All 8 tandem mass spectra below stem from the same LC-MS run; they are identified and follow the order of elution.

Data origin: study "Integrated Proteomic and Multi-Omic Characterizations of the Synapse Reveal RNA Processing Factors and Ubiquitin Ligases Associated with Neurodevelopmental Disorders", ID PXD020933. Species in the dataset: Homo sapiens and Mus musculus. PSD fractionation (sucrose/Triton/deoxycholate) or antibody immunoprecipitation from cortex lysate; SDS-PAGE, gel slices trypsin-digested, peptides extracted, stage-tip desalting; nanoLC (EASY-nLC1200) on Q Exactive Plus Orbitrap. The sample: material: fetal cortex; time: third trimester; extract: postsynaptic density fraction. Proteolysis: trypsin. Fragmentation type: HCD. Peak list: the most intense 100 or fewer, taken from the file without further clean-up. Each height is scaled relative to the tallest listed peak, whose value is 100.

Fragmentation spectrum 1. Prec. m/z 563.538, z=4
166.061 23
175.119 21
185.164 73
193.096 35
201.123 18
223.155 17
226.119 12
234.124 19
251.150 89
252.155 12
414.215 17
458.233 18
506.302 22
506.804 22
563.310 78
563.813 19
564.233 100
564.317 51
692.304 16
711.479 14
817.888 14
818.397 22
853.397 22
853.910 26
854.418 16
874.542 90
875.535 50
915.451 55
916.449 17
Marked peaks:
y1 175.12
a2 185.16
y8^2 458.23
y14^2 817.89
y7 818.40
y8 915.45
y8 isotope 916.45
Candidate: IVGYIAC[Carbamidomethyl]THLHAPQEDSAIR (prob. 90%)
Theoretical neutral mass: 2250.1215 Da | Cleavages seen: 4 of 19

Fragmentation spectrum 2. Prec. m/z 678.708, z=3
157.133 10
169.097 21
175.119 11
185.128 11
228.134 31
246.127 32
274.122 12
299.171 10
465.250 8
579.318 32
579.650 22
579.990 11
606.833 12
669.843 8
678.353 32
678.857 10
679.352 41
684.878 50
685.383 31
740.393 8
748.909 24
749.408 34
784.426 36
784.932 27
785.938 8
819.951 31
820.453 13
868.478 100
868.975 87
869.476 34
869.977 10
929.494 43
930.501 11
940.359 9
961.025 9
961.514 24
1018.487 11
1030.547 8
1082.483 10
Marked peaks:
int(AI-CO) 157.13
int(AP) 169.10
y1 175.12
int(AI) 185.13
b3 228.13
b4 299.17
y11^2 606.83
y13^2 684.88
y13^2 isotope 685.38
y14-NH3^2 740.39
y14^2 748.91
y14^2 isotope 749.41
y15^2 784.43
y15^2 isotope 784.93
y16^2 819.95
y16^2 isotope 820.45
y17^2 868.48
y17^2 isotope 868.98
y17^2 2nd isotope 869.48
y17^2 3rd isotope 869.98
y20^2 961.03
Candidate: LGGAPAAQGVSPSPSAILERR (prob. 90%)
Theoretical neutral mass: 2033.1018 Da | Cleavages seen: 9 of 20

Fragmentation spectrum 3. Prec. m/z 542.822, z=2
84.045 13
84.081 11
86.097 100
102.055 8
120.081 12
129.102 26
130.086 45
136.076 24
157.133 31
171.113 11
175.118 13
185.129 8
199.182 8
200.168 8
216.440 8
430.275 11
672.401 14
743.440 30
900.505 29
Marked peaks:
immonium E-H2O 84.05
immonium L/I 86.10
immonium E 102.06
a2 157.13
y1 175.12
b2 185.13
y6 672.40
y8 900.51
Candidate: ALVEVTPSLR (prob. 90%)
Theoretical neutral mass: 1083.6288 Da | Cleavages seen: 3 of 9

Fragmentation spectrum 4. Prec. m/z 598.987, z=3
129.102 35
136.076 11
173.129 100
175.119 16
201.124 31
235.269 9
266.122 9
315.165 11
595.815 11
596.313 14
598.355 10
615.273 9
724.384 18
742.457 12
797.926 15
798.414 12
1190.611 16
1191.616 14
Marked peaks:
a2 173.13
y1 175.12
b2 201.12
int(GSIG) 315.17
y10^2 595.82
y10^2 isotope 596.31
y13^2 724.38
y14^2 797.93
y10 1190.61
y10 isotope 1191.62
Candidate: SLFGSIGEIESC[Carbamidomethyl]KLVR (prob. 90%)
Theoretical neutral mass: 1793.9346 Da | Cleavages seen: 4 of 15

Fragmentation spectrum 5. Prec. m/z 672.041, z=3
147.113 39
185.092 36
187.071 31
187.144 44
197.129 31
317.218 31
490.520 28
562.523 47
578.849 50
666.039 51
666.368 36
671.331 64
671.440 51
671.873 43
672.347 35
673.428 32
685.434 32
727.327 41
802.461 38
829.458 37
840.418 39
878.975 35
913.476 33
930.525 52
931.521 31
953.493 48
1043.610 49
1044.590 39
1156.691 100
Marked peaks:
y1 147.11
int(GE) 187.07
y3 317.22
y10^2 578.85
p-H2O^3 666.04
p-H2O^3 isotope 666.37
b7-H2O 727.33
y7 802.46
y8 930.53
y8 isotope 931.52
b9-H2O 953.49
y9 1043.61
y10 1156.69
Candidate: QTTGEEVLLIQEKLDGIK (prob. 90%)
Theoretical neutral mass: 2013.0994 Da | Cleavages seen: 6 of 17

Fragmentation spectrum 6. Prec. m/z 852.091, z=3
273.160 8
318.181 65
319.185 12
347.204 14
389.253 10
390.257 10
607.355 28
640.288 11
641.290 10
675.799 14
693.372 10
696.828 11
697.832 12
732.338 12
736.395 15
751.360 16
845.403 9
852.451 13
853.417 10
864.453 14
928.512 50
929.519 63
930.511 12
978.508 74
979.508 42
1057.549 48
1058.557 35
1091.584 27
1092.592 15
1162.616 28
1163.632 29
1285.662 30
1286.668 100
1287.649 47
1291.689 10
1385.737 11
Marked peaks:
y3 347.20
y5 607.36
b12^2 696.83
b13^2 732.34
y6 736.40
y7 864.45
y8 978.51
y8 isotope 979.51
y9 1091.58
y9 isotope 1092.59
y10 1162.62
Candidate: LPSERLDFSM[Oxidation]AEALNQEFLATR (prob. 90%)
Theoretical neutral mass: 2553.2533 Da | Cleavages seen: 7 of 21
Likely co-fragmented peptide: AVFVDLEPTVIDEVR/2 at m/z 851.46, with b3 318.18, y8 928.51, y9 1057.55, y11 1285.66

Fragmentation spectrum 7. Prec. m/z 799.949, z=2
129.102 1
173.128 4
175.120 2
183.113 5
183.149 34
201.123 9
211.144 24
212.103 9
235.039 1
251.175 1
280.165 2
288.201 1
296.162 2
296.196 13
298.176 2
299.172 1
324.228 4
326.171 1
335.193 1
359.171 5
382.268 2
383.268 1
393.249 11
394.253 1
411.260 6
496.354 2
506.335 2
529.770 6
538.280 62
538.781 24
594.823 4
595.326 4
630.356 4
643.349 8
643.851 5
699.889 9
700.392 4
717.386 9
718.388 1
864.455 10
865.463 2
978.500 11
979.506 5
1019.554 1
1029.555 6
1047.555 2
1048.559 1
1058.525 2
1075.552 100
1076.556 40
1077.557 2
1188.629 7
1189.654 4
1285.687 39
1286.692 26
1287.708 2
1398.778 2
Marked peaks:
a2 173.13
y1 175.12
b2-H2O 183.11
b2 201.12
b3-H2O 280.17
b3 298.18
a4 383.27
b4-H2O 393.25
b4-H2O isotope 394.25
b4 411.26
y10^2 594.82
y10^2 isotope 595.33
y12^2 699.89
y12^2 isotope 700.39
y10 1188.63
y12 1398.78
Candidate: ISPLGALQHGFFRR (prob. 90%)
Theoretical neutral mass: 1597.8841 Da | Cleavages seen: 4 of 13

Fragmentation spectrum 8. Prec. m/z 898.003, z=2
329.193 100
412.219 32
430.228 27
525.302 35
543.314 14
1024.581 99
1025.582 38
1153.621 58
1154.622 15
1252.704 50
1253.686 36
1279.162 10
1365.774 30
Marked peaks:
y3 329.19
b5-H2O 412.22
b5 430.23
b6-H2O 525.30
b6 543.31
y10 1024.58
y10 isotope 1025.58
y11 1153.62
y11 isotope 1154.62
y13 1365.77
Candidate: SGTLALVEPLVASLDPGR (prob. 90%)
Theoretical neutral mass: 1793.9887 Da | Cleavages seen: 5 of 17